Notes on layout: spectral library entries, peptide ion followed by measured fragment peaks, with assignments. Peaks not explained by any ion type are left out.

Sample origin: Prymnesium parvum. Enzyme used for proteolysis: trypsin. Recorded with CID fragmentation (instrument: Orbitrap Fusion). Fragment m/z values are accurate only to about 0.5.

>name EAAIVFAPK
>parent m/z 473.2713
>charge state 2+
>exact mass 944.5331
#mass;abundance;Ion
173.2;3;a2
201.1;4;b2
244.2;10;y2 or a3
315.2;17;y3
367.2;70;b4-18
368.2;20;b4-18 13C
385.2;4;b4
462.3;31;y4
463.3;11;y4 13C
464.2;33;prec-18^2
466.3;21;b5-18
561.4;100;y5
562.4;37;y5 13C
613.3;13;b6-18
614.4;5;b6-18 13C
631.4;2;b6
684.3;5;b7-18
702.4;5;b7
745.5;8;y7
746.5;3;y7 13C
END
Certainty: 0.99

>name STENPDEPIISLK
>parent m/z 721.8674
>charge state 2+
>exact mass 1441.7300
#mass;abundance;Ion
260.3;5;y2
300.1;9;b3-18
347.2;31;y3
414.1;16;b4-18
432.2;35;b4
433.2;9;b4 13C
460.3;14;y4
563.3;9;y10^2
627.3;10;b6-17
627.8;11;y11^2
644.3;13;b6
670.5;29;y6
671.4;10;y6 13C
712.9;41;prec-18^2
756.2;11;b7-17
773.3;12;b7
799.5;7;y7
896.5;9;y8-18
897.4;11;y8-17
1011.6;100;y9
1012.6;51;y9 13C
1079.6;5;b10-17
1096.5;20;b10
1097.5;5;b10 13C
1125.6;21;y10
1126.6;10;y10 13C
1296.5;6;b12
END
Certainty: 0.99

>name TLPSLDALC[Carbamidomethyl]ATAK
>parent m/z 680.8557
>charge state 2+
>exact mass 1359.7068
#mass;abundance;Ion
215.2;3;b2
381.3;3;b4-18
390.2;3;y4
494.3;2;b5-18
532.3;3;y5-18
550.3;6;y5
573.8;100;y11^2
599.4;2;a6
663.2;8;y6
671.9;20;prec-18^2
811.5;3;b8
831.4;2;y8-18
849.5;8;y8
850.5;4;y8 13C
962.6;3;y9
1042.5;2;b10
1146.6;15;y11
1147.6;6;y11 13C
END
Certainty: 0.95

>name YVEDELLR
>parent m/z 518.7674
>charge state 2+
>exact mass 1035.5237
#mass;abundance;Ion
175.1;7;y1
235.1;59;a2
263.1;46;b2
288.2;6;y2
392.3;11;b3
401.4;4;y3
507.3;4;b4
509.8;39;prec-18^2
530.4;4;y4
618.3;3;b5-18
645.3;16;y5
646.3;7;y5 13C
756.4;2;y6-18
774.5;100;y6
775.4;43;y6 13C
862.5;5;b7
863.5;2;b7 13C
873.4;5;y7
END
Certainty: 0.99